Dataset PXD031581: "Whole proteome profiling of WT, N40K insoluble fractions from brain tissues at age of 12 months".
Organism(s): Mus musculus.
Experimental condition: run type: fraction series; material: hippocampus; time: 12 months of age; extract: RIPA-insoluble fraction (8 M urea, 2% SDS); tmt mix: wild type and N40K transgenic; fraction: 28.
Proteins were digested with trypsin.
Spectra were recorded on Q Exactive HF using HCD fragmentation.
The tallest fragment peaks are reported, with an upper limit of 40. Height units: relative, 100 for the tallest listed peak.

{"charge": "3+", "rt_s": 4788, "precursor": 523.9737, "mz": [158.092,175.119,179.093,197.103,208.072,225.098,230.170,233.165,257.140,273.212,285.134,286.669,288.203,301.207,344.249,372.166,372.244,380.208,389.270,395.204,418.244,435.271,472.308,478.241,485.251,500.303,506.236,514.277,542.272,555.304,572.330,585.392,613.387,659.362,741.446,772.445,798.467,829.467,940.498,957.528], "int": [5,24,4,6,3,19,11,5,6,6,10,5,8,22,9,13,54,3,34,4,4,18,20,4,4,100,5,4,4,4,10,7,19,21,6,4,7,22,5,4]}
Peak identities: y1 +R (175.119), y2 +L (288.203), y3 +F (435.271), y4 +H (572.330), y4++ (286.669), y5 +S (659.362), y6 +L (772.445), y7 +G (829.467), y8 +Q (957.528), b1 +[TMT6plex]-A (301.207), b2 +A (372.244), b3 +Q (500.303), b4 +L (613.387), b5 +Q (741.446), b6 +G (798.467), y1-NH3 (158.092), y3-NH3 (418.244), y4-NH3 (555.304), y8-NH3 (940.498), a1 (273.212), a2 (344.249), a3 (472.308), a4 (585.392), int. SH-CO (197.103), int. SH (225.098), int. HF-CO (257.140), int. HF (285.134), int. SHF (372.166), int. GLSH (395.204), int. LSHF (485.251), cleaved tag (230.170)
Candidate: [TMT6plex]-AAQLQGLSHFLR - 0.99
Modified residues: a TMT 6/10/11-plex tag on the N-terminus | Theoretical neutral mass: 1568.8990 Da | Precursor mass error: +0.2 ppm | Matched intensity: 87% | Cleavages seen: 11 of 11 | Protein: Aldehyde dehydrogenase family 3 member B1 (Aldh3b1, Q80VQ0) | Location: 27-38 | Neutral mass: 1568.899 Da